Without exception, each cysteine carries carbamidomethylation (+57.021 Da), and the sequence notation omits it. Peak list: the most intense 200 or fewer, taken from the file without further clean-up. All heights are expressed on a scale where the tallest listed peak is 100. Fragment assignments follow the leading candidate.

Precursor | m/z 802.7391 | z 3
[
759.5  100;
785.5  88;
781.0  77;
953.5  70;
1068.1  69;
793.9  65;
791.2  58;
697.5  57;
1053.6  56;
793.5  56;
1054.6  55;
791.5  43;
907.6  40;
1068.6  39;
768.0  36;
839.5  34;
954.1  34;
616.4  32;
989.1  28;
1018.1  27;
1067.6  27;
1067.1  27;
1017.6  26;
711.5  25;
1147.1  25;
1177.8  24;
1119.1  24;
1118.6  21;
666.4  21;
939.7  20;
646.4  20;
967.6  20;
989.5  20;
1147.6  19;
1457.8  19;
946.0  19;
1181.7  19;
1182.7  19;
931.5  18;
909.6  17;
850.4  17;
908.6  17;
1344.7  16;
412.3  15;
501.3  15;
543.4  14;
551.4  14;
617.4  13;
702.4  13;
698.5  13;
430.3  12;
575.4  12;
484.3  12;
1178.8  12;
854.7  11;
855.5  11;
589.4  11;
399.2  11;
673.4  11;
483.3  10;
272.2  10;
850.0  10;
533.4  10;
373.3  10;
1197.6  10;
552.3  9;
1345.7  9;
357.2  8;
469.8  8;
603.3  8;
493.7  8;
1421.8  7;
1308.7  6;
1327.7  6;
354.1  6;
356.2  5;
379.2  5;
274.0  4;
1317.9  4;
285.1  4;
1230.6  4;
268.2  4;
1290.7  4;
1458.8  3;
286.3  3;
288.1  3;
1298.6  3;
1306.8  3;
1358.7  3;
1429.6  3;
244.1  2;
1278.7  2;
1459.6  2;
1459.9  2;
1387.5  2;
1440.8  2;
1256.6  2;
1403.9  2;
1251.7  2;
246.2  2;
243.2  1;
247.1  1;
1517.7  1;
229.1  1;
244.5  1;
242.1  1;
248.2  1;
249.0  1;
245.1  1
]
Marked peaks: 243.2 = b2, 272.2 = y2, 354.1 = b3-NH3, 356.2 = y3-NH3, 373.3 = y3, 430.3 = y4, 483.3 = y5-H2O, 501.3 = y5, 702.4 = b12-H2O^2, 711.5 = b12^2, 768.0 = b13^2, 939.7 = y16^2, 953.5 = b16^2, 989.1 = b17^2, 1017.6 = b18^2, 1068.1 = b19^2, 1290.7 = b11-H2O, 1308.7 = b11, 1421.8 = b12
Top hit: EIQTGEFAREFILENQAGTPR (prob. 99%)
Theoretical neutral mass: 2405.1975 Da; Explained intensity: 19%; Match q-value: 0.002; Protein's organism: Acidithiobacillus caldus; Observed mass: 2405.195 Da

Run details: The sample was prepared from Acidithiobacillus caldus. Sample details: material: planktonic cells. Enzyme: trypsin. The instrument was LTQ Orbitrap Elite. Fragment m/z values are accurate only to about 0.5.